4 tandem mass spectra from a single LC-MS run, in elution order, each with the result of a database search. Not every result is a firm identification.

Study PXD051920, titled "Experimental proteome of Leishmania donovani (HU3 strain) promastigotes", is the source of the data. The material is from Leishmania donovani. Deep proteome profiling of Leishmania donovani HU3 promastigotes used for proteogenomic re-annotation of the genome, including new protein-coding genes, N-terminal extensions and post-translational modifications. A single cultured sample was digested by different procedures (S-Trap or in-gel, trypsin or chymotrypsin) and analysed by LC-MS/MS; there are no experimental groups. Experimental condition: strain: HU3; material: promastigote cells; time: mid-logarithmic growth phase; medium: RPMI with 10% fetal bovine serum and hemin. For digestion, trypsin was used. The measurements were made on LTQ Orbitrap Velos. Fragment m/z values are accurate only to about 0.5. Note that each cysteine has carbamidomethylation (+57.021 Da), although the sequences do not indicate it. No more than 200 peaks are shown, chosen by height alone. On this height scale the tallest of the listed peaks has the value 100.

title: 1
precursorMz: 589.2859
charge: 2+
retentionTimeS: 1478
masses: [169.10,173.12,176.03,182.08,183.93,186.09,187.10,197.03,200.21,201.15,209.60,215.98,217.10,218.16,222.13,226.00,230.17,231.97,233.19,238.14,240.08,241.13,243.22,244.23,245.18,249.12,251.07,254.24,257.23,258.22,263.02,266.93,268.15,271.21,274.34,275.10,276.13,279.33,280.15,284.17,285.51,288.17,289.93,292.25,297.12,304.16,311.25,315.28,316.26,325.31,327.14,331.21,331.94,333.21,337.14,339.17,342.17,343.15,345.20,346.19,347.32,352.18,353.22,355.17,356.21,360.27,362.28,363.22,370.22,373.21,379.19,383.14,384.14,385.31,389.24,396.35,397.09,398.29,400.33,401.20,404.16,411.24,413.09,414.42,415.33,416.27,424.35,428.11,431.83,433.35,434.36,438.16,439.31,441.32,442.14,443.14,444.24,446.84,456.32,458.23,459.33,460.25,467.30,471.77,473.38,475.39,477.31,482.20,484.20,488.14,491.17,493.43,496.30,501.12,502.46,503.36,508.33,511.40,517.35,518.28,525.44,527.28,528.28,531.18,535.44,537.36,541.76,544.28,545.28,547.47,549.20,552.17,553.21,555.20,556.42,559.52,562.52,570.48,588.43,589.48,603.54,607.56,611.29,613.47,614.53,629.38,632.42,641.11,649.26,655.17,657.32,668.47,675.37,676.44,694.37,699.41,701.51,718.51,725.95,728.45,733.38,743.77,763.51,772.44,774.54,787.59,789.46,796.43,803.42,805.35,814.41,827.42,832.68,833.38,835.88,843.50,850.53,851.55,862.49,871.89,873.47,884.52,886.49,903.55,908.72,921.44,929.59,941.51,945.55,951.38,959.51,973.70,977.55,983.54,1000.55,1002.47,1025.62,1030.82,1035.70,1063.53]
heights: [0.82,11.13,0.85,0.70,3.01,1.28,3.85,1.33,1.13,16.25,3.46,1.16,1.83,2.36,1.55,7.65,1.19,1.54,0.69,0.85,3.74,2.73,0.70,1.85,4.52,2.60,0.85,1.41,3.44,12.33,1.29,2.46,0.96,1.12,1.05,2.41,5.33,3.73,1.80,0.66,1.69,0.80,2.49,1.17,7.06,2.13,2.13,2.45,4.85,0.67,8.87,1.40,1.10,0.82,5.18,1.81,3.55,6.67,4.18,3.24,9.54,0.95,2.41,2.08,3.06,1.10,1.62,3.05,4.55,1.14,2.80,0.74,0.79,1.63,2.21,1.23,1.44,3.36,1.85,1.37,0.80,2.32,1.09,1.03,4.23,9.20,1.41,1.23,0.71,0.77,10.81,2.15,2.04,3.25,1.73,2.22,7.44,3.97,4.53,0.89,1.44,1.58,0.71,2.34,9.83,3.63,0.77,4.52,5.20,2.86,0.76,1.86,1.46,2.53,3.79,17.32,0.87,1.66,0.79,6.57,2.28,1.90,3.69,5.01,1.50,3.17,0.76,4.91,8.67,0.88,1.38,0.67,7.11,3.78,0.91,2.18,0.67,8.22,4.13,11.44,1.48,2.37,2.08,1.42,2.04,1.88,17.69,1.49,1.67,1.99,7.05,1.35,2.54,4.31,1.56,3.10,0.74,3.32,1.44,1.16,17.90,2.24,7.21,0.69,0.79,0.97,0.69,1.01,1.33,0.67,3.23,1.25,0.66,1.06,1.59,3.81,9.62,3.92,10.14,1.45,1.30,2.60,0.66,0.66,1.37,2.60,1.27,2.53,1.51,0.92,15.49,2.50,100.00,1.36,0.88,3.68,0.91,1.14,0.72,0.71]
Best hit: TVDETEPTSAK, 90%
Mods: none | Monoisotopic mass: 1176.5510 Da | Cleavages seen: 6 of 10 | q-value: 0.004
Assigned peaks: 218.16 = y2, 503.36 = y5, 632.42 = y6, 733.38 = y7, 862.49 = y8, 977.55 = y9, 201.15 = b2, 316.26 = b3, 675.37 = b6, 389.24 = y4-NH3, 959.51 = y9-H2O, 528.28 = b5-H2O, 657.32 = b6-H2O, 173.12 = a2

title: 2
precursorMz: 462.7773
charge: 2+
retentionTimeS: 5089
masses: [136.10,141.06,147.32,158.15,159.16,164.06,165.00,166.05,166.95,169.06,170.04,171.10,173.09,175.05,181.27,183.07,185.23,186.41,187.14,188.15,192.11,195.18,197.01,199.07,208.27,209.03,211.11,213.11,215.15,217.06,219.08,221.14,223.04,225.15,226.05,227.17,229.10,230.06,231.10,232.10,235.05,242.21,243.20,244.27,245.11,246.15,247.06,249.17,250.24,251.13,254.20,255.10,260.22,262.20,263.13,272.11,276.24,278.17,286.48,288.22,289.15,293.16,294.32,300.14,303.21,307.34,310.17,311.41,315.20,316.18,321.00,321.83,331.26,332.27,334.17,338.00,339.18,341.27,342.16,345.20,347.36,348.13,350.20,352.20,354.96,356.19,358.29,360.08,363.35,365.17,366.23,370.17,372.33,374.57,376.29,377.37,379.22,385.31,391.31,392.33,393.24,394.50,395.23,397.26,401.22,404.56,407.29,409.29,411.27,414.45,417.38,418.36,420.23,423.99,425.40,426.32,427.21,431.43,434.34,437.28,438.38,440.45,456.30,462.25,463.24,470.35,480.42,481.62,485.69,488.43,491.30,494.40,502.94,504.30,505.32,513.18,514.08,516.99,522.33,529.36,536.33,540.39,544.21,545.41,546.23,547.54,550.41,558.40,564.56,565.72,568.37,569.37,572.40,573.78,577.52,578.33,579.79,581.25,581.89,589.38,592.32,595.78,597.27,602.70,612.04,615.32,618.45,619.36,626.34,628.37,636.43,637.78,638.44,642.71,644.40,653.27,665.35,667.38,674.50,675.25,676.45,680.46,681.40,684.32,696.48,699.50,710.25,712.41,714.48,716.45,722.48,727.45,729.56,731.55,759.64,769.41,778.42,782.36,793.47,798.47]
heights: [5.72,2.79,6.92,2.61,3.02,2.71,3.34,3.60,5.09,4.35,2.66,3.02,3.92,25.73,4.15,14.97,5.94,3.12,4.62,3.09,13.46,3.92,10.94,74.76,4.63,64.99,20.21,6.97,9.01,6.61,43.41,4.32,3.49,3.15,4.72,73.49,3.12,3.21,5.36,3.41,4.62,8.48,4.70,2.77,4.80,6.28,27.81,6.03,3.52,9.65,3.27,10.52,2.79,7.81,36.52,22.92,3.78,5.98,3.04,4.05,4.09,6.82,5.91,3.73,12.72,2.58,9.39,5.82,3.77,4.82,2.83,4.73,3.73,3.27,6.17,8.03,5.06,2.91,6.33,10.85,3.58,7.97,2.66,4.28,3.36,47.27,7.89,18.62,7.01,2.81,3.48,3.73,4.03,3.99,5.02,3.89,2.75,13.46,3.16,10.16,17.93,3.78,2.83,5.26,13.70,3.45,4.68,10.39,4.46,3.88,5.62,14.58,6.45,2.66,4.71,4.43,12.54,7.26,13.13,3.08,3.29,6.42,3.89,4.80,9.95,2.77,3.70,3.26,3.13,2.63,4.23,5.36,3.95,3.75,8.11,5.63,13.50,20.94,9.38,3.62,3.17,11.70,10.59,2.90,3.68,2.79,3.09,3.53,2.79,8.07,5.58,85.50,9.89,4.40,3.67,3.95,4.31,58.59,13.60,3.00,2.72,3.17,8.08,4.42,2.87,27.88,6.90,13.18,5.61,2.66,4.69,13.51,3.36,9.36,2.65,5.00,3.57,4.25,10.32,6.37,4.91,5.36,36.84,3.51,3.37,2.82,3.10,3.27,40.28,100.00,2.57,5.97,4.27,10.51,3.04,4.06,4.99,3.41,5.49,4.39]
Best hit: AHFLALPR, 90%
Mods: none | Monoisotopic mass: 923.5341 Da | Cleavages seen: 7 of 7 | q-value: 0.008
Assigned peaks: 175.05 = y1, 272.11 = y2, 385.31 = y3, 456.30 = y4, 569.37 = y5, 716.45 = y6, 427.21 = y7++, 209.03 = b2, 356.19 = b3, 540.39 = b5, 255.10 = y2-NH3, 522.33 = b5-H2O

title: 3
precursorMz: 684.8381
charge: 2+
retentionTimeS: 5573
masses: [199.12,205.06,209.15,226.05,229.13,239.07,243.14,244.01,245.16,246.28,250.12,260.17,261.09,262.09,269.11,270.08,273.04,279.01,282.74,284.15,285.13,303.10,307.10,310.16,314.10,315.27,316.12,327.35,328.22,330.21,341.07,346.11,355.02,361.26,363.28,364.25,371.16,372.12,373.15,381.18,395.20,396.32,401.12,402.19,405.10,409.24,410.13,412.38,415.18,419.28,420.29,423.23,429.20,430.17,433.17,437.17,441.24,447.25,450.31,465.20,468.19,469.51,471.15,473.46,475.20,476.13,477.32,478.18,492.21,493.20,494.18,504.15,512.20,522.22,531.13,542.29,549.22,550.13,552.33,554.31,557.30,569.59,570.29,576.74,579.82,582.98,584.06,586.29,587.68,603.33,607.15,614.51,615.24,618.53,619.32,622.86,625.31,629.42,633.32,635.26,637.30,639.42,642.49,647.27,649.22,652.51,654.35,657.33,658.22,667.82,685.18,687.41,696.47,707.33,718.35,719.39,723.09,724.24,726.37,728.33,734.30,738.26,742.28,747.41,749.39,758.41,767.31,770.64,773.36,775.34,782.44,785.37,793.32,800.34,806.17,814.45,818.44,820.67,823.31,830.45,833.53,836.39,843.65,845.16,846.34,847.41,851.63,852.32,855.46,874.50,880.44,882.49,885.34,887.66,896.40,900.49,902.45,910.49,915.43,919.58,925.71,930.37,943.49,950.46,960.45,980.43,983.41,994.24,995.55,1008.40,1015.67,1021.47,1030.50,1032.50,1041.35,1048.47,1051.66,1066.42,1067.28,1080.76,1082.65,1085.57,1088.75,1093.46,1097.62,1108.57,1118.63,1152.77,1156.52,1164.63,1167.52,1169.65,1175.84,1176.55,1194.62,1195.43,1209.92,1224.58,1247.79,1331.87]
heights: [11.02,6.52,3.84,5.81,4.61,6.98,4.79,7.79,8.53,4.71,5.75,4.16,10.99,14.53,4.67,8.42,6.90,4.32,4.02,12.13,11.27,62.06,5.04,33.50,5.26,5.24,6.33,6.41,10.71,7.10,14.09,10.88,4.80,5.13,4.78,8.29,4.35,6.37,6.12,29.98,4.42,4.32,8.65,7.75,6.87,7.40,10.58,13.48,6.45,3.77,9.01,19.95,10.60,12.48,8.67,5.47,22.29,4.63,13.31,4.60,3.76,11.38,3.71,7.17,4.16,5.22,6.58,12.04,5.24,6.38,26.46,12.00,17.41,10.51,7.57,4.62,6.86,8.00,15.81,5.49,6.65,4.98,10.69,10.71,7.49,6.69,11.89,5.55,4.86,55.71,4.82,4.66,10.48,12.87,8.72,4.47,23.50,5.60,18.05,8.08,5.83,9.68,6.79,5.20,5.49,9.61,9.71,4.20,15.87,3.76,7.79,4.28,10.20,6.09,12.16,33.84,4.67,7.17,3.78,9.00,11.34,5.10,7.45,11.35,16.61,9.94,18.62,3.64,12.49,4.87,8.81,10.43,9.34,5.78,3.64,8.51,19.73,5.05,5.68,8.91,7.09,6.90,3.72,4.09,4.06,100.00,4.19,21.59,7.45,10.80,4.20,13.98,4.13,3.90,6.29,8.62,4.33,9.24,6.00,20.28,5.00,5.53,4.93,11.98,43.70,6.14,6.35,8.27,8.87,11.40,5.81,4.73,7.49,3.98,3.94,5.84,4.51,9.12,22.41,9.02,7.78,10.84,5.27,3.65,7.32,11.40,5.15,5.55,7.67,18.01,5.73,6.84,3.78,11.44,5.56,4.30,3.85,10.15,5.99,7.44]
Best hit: GFGFIEDNADKR, 90%
Mods: none | Monoisotopic mass: 1367.6470 Da | Cleavages seen: 9 of 11 | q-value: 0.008
Assigned peaks: 303.10 = y2, 603.33 = y5, 718.35 = y6, 847.41 = y7, 960.45 = y8, 1164.63 = y10, 205.06 = b2, 262.09 = b3, 409.24 = b4, 522.22 = b5, 880.44 = b8, 1066.42 = b10, 1194.62 = b11, 586.29 = y5-NH3, 244.01 = b3-H2O, 633.32 = b6-H2O, 1048.47 = b10-H2O, 1176.55 = b11-H2O, 381.18 = a4, 494.18 = a5, 1195.43 = b11 13C

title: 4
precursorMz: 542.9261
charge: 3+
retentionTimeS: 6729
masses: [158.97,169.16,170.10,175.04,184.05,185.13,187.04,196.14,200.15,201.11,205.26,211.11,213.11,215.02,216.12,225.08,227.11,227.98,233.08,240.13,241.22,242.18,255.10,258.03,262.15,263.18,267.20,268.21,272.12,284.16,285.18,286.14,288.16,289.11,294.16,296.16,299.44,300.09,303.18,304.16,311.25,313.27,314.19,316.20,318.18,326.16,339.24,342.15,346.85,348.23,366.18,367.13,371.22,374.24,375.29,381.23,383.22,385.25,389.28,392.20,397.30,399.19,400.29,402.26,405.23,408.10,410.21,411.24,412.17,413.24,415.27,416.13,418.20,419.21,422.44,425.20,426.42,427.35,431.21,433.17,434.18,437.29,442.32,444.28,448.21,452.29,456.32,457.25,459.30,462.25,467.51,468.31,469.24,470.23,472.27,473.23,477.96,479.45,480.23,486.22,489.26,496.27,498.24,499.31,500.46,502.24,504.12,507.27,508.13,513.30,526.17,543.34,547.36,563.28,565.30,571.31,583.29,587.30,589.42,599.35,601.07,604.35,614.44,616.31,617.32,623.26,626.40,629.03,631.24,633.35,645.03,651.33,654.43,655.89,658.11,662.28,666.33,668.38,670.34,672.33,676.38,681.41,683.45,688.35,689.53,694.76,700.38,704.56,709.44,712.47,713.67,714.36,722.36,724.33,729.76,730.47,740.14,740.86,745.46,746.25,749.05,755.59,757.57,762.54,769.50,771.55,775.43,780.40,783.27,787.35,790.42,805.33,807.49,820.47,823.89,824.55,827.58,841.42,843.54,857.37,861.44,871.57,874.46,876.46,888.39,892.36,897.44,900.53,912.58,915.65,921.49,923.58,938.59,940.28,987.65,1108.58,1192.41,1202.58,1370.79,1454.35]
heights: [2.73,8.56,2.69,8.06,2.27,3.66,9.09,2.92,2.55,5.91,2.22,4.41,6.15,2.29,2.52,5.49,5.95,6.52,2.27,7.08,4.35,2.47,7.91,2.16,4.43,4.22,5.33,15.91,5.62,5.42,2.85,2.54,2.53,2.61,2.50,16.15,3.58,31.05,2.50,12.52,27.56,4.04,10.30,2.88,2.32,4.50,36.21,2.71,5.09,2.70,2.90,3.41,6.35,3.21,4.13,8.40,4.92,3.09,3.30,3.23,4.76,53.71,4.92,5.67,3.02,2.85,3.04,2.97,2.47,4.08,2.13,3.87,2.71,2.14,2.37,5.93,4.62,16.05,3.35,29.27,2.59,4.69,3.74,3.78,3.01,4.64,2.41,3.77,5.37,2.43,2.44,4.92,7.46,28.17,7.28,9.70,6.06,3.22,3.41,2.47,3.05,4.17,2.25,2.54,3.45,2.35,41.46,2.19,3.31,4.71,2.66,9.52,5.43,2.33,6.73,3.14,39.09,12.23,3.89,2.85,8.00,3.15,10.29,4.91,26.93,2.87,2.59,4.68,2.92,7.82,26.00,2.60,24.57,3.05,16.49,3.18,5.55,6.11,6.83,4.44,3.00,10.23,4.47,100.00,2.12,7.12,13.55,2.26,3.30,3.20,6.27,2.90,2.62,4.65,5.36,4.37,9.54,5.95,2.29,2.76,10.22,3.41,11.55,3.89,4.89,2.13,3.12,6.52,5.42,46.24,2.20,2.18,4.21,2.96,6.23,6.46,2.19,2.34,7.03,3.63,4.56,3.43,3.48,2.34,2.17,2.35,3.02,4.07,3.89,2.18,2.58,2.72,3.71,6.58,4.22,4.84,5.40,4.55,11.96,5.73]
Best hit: LSLLGCYACNHYR, 70%
Assigned peaks: 175.04 = y1, 601.07 = y9++, 757.57 = y12++, 201.11 = b2, 314.19 = b3, 427.35 = b4, 807.49 = b7, 296.16 = b3-H2O